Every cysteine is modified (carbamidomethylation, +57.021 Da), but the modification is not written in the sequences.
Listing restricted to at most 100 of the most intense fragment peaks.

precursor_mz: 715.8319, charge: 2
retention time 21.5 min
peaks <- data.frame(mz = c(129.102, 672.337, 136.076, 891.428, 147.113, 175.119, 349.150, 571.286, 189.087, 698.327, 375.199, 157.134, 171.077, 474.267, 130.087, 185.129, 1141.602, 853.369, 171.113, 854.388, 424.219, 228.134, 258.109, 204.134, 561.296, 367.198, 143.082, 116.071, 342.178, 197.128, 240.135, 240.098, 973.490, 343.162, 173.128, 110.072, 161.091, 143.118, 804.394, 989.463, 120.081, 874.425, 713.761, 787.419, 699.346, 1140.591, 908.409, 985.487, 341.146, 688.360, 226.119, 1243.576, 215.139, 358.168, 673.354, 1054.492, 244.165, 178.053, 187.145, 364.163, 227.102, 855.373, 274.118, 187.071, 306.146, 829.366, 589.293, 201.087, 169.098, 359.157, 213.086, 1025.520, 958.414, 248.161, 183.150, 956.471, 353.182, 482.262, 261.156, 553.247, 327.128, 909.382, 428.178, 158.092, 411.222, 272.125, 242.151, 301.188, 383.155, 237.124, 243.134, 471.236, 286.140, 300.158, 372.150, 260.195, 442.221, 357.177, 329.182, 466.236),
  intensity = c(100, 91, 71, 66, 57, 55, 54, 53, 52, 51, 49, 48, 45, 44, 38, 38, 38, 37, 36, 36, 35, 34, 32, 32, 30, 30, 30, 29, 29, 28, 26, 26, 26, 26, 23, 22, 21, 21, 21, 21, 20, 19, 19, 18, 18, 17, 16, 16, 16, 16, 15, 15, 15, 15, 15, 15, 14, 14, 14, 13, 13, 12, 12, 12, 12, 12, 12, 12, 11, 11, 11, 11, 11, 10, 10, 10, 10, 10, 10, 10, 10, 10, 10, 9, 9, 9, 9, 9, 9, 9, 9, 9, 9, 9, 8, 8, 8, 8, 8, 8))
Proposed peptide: STSTYSGWSVNNK [0.99]
Modified residues: none
Mass error: +1.3 ppm
Intensity explained: 29%
Backbone bonds with an ion: 9 of 12
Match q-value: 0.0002
Protein: 18S rRNA aminocarboxypropyltransferase (LOC409232, A0A7M7IGX4)
Residues: 170-182
Organism: Apis mellifera
Measured neutral mass: 1429.649 Da
Residues the ladder does not order: S1-T2, S3-T4, G7-W8
Identified fragments: {"y1-H2O": 129.102, "immonium Y": 136.076, "y8": 891.428, "y1": 147.113, "b2": 189.087, "y3": 375.199, "b2-H2O": 171.077, "y4": 474.267, "y1-NH3": 130.087, "b3-H2O": 258.109, "y5": 561.296, "a2": 161.091, "y7": 804.394, "y3-NH3": 358.168, "y9": 1054.492, "b4-H2O": 359.157, "y2": 261.156}

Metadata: Sample organism: Apis mellifera. Proteins were cut into peptides with trypsin. The instrument in this experiment was Q Exactive.